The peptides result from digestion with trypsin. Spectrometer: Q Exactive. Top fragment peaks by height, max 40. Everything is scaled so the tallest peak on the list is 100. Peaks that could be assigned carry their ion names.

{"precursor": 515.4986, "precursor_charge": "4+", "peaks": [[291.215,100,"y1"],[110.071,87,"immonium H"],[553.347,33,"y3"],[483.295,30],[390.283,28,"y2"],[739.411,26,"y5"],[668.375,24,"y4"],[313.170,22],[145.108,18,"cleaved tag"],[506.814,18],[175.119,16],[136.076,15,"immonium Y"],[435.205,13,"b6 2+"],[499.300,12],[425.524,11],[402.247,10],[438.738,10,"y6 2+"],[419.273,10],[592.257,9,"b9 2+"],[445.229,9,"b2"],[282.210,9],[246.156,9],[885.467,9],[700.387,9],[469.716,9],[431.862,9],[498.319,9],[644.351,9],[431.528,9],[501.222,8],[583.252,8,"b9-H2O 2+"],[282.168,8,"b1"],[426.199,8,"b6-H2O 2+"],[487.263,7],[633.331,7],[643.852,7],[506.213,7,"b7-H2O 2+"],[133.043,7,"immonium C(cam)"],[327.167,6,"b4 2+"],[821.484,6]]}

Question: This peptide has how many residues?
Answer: The peptide has 15 residues.

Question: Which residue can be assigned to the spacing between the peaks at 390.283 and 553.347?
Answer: The interval measures 163.064 and matches tyrosine (Y), residue mass 163.063.

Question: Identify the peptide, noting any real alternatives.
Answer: [iTRAQ4plex]-HYAHTDC[Carbamidomethyl]PGHADYVK[iTRAQ4plex] - 99%

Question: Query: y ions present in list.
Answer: y1, y2, y3, y4, y5 and y6.

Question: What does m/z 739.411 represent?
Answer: m/z 739.411 is assigned as y5, that is, the last 5 residues (ADYVK), charge 1+.

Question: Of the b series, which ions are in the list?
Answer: b1, b2, b4, b6 and b9.

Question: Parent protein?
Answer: Elongation factor Tu, mitochondrial (Tufm, Q8BFR5), residues 121 to 135.